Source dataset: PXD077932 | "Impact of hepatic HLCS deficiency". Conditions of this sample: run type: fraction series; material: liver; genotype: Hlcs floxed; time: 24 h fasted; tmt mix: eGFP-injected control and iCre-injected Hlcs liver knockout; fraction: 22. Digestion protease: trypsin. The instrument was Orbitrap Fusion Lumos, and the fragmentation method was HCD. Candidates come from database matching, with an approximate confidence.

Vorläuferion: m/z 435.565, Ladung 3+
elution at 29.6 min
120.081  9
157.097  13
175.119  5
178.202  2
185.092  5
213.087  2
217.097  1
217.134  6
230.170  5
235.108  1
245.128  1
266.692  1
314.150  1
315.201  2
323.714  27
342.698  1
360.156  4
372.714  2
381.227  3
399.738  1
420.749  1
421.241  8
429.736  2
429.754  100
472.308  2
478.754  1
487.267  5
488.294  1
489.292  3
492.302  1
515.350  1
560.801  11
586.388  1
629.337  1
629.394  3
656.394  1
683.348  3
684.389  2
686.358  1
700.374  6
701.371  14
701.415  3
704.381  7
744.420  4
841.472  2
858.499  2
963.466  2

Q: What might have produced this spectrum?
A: SPFDPDNK[TMT6plex]R
Confidence: 99%
Could also be: none found

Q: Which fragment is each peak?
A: 429.754 y5(2+) | 323.714 y3(2+) | 157.097 a2 | 560.801 y7(2+) | 120.081 immonium F | 421.241 y5-17(2+) | 217.134 PF-28 internal | 175.119 y1 | 185.092 b2 | 230.170 cleaved tag | 487.267 y6(2+) | 744.420 y4-17 | 360.156 PFD internal | 381.227 y4(2+) | 629.394 y3-17 | 858.499 y5 | 315.201 y3-17(2+) | 213.087 DP internal | 841.472 y5-17 | 684.389 PDNK[TMT6plex] internal | 472.308 NK[TMT6plex] internal | 372.714 y4-17(2+) | 420.749 y5-18(2+) | 478.754 y6-17(2+) | 515.350 y2-17 | 245.128 PF internal | 314.150 b3-18 | 266.692 y2(2+)

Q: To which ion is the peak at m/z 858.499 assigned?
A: What appears at m/z 858.499 is y5, namely the last 5 residues (PDNKR), charge 1+.

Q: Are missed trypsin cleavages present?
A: No cut occurred after K8, so the count is 1.

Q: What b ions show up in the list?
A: b2.